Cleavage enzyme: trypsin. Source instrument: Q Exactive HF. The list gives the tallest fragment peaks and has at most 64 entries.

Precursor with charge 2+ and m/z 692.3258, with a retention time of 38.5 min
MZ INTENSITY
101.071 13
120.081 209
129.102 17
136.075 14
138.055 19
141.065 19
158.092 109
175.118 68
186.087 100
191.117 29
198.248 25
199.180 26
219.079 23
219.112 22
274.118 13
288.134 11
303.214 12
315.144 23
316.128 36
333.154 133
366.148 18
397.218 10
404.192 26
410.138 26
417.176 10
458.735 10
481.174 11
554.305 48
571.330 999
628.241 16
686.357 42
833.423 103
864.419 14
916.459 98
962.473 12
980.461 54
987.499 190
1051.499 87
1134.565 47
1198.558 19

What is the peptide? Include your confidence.
- NAFAM[Oxidation]FDPGNKR [0.99]

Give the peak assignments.
175.118 [y1], 303.214 [y2], 571.330 [y5], 686.357 [y6], 833.423 [y7], 980.461 [y8], 1051.499 [y9], 1198.558 [y10], 186.087 [b2], 333.154 [b3], 404.192 [b4], 554.305 [y5-NH3], 916.459 [y8-CH4SO], 987.499 [y9-CH4SO], 1134.565 [y10-CH4SO], 315.144 [b3-H2O], 316.128 [b3-NH3], 158.092 [a2], 191.117 [int(AF-CO)], 219.079 [int(AM[Oxidation])], 219.112 [int(AF)], 366.148 [int(FAM[Oxidation])], 397.218 [int(PGNK)], 410.138 [int(M[Oxidation]FD)], 417.176 [int(FDPG)], 481.174 [int(AM[Oxidation]FD)], 120.081 [Imm-F]

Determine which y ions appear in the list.
y1, y2, y5, y6, y7, y8, y9 and y10.

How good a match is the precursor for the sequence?
With a calculated m/z of 692.3273, the error comes to -2.2 ppm.